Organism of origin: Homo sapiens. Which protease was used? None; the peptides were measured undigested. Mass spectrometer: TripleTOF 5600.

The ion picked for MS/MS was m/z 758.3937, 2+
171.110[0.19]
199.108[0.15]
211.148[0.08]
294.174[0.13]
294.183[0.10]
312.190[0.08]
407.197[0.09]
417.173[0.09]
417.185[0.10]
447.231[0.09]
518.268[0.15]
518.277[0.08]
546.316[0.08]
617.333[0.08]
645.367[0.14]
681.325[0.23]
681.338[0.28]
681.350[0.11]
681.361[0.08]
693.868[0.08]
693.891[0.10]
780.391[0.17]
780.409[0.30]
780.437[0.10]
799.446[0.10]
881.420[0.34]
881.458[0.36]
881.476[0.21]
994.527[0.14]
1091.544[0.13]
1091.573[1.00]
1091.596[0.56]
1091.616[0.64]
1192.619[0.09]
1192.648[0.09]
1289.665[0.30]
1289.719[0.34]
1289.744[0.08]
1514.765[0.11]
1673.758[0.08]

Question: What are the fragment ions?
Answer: 447.231 -> y5+, 518.268 -> y6+, 681.325 -> y7+, 780.391 -> y8+, 881.458 -> y9+, 994.527 -> y10+, 1091.573 -> y11+, 1192.619 -> y12+, 1289.665 -> y13+, 693.868 -> y14++, 407.197 -> b4-H2O+, 617.333 -> b6-H2O+, 199.108 -> a2+, 312.190 -> internal TPL

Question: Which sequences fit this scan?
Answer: EPPTPLTVYAGAGSR
Confidence: 99%

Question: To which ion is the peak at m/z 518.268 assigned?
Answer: The ion y6+ accounts for m/z 518.268: the last 6 residues (AGAGSR), charge 1+.

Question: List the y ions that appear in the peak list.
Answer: y5, y6, y7, y8, y9, y10, y11, y12, y13 and y14.